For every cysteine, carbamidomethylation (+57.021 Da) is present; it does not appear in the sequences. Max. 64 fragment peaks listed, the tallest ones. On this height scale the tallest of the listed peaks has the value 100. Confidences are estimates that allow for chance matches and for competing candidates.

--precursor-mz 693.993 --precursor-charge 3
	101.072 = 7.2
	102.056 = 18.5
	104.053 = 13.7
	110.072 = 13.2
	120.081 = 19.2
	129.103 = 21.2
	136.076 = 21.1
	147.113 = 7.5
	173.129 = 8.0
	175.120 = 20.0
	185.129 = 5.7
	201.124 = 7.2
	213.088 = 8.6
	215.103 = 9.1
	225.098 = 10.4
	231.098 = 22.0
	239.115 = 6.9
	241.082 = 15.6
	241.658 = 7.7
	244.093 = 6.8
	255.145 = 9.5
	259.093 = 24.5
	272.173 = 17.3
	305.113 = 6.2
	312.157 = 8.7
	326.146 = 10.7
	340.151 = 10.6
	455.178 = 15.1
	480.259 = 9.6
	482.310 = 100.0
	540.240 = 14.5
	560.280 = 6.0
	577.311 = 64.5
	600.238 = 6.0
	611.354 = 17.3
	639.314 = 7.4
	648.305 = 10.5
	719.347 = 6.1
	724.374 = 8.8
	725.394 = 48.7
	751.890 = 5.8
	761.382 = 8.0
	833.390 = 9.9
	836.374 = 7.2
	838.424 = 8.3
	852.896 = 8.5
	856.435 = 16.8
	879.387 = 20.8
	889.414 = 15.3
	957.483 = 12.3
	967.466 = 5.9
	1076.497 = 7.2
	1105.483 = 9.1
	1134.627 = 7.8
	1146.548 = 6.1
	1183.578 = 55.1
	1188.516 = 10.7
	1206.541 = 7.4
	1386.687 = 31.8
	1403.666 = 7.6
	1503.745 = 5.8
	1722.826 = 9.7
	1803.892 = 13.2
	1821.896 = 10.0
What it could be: {"EEVDVSHTPETMNEPLPR": 0.99}
PTMs: none | Elemental formula: C87H138N24O33S | Theoretical neutral mass: 2078.9579 Da | Bonds covered: 10 of 17 | Order not shown by the fragments: D4-T8, P9-E10, P15-L16
Labelled peaks:
- y1+, 175.120
- y2+, 272.173
- y4+, 482.310
- y4++, 241.658
- y5+, 611.354
- y6+, 725.394
- y7+, 856.435
- y8+, 957.483
- y10+, 1183.578
- y15+, 1722.826
- y16+, 1821.896
- b2+, 259.093
- y2-NH3+, 255.145
- y7-H2O+, 838.424
- y12-H2O+, 1403.666
- y15-H2O++, 852.896
- y16-H2O+, 1803.892
- b2-H2O+, 241.082
- b3-H2O+, 340.151
- b4-H2O+, 455.178
- b8-H2O+, 879.387
- b10-H2O+, 1105.483
- b11-H2O+, 1206.541
- a1+, 102.056
- a2+, 231.098
- internal-VD, 215.103
- internal-SH, 225.098
- internal-HT, 239.115
- internal-NE, 244.093
- internal-SHT, 326.146
- imm(M), 104.053
- imm(H), 110.072

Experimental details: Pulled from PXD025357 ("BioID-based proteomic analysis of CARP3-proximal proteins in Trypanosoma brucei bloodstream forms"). Taxon: Trypanosoma brucei. The sample: material: cells; time: bloodstream form. Digestion protease: trypsin. Run on Q Exactive. The peak lists were processed by MaxQuant, which moves fragments of known charge to their 1+ m/z.